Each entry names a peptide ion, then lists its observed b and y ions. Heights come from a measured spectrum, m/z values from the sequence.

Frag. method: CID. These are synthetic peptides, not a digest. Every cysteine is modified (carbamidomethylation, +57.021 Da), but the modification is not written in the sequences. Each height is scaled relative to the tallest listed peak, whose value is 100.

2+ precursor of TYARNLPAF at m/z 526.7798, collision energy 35
166.086  5.0 (y1), 237.123  18.0 (y2), 265.118  8.0 (b2), 334.176  73.0 (y3),
336.155  2.0 (b3), 360.195  2.0 (b6(2+)), 394.724  6.0 (y7(2+)), 408.722  20.0 (b7(2+)),
444.240  58.0 (b8(2+)), 447.260  2.0 (y4), 492.257  2.0 (b4), 606.299  2.0 (b5),
717.404  3.0 (y6), 719.383  100.0 (b6), 788.441  29.0 (y7), 887.473  19.0 (b8)

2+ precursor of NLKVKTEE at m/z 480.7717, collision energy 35
148.060  4.8 (y1), 228.134  26.2 (b2), 277.103  2.4 (y2), 356.229  9.5 (b3),
367.208  21.4 (y6(2+)), 378.151  11.9 (y3), 407.245  21.4 (b7(2+)), 423.750  31.0 (y7(2+)),
455.298  31.0 (b4), 506.246  23.8 (y4), 583.393  11.9 (b5), 605.314  78.6 (y5),
684.440  4.8 (b6), 733.409  100.0 (y6), 813.483  7.1 (b7), 846.493  2.4 (y7)

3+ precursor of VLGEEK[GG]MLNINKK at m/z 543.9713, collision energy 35
213.160  3.0 (b2), 616.378  2.0 (y5), 680.866  1.0 (y10(2+)), 709.377  100.0 (y11(2+)),
765.919  8.0 (y12(2+))

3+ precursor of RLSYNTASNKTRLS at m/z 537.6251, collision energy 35
270.192  8.7 (b2), 302.692  4.3 (y5(2+)), 317.669  4.3 (b5(2+)), 357.224  10.9 (b3),
359.714  56.5 (y6(2+)), 368.193  21.7 (b6(2+)), 375.235  13.0 (y3), 403.230  21.7 (y7(2+)),
403.711  19.6 (b7(2+)), 438.749  21.7 (y8(2+)), 447.227  8.7 (b8(2+)), 476.283  100.0 (y4),
489.272  13.0 (y9(2+)), 504.249  4.3 (b9(2+)), 520.288  54.3 (b4), 568.296  4.3 (b10(2+)),
604.378  39.1 (y5), 618.820  13.0 (b11(2+)), 627.826  4.3 (y11(2+)), 634.331  58.7 (b5),
671.341  8.7 (y12(2+)), 696.871  15.2 (b12(2+)), 718.421  56.5 (y6), 727.884  6.5 (y13(2+)),
735.378  54.3 (b6), 753.413  21.7 (b13(2+)), 805.453  78.3 (y7), 806.416  73.9 (b7),
876.490  17.4 (y8), 893.448  13.0 (b8), 977.537  2.2 (y9), 1007.490  10.9 (b9)

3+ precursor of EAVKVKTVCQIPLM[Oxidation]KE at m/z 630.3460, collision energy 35
201.087  7.9 (b2), 212.099  7.9 (y3(2+)), 214.629  2.6 (b4(2+)), 276.155  42.1 (y2),
300.155  5.3 (b3), 317.167  7.9 (y5(2+)), 373.709  2.6 (y6(2+)), 423.191  26.3 (y3),
428.250  7.9 (b4), 437.739  2.6 (y7(2+)), 517.754  13.2 (y8(2+)), 527.319  10.5 (b5),
536.275  13.2 (y4), 567.288  7.9 (y9(2+)), 572.313  15.8 (b10(2+)), 633.328  21.1 (y5),
655.414  10.5 (b6), 677.382  10.5 (b12(2+)), 681.860  26.3 (y11(2+)), 731.394  60.5 (y12(2+)),
733.924  34.2 (b13(2+)), 746.412  23.7 (y6), 756.461  5.3 (b7), 795.441  50.0 (y13(2+)),
807.441  100.0 (b14(2+)), 844.976  29.0 (y14(2+)), 855.530  10.5 (b8), 871.489  63.1 (b15(2+)),
874.470  10.5 (y7), 880.494  5.3 (y15(2+)), 1015.560  2.6 (b9), 1034.501  10.5 (y8),
1256.703  7.9 (b11)

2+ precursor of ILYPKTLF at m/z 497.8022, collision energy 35
166.086  4.0 (y1), 227.175  41.0 (b2), 384.718  22.0 (y6(2+)), 390.239  22.0 (b3),
415.263  1.0 (b7(2+)), 441.260  2.0 (y7(2+)), 508.313  1.0 (y4), 605.366  53.0 (y5),
768.429  100.0 (y6), 829.518  12.0 (b7), 881.513  4.0 (y7)

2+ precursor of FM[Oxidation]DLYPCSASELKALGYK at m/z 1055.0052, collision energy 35
367.198  2.1 (y3), 410.138  8.3 (b3), 480.282  2.1 (y4), 523.222  4.2 (b4),
551.319  4.2 (y5), 679.414  3.1 (y6), 686.285  9.4 (b5), 712.366  13.5 (y13(2+)),
792.498  3.1 (y7), 793.898  7.3 (y14(2+)), 850.440  10.4 (y15(2+)), 900.421  2.1 (b16(2+)),
907.953  6.2 (y16(2+)), 921.540  2.1 (y8), 981.952  7.3 (b17(2+)), 1008.572  4.2 (y9),
1079.609  2.1 (y10), 1101.438  2.1 (b9), 1166.642  3.1 (y11), 1326.672  3.1 (y12),
1423.725  100.0 (y13), 1430.597  2.1 (b12), 1586.788  11.5 (y14), 1699.872  1.0 (y15),
1742.813  3.1 (b15), 1814.899  2.1 (y16)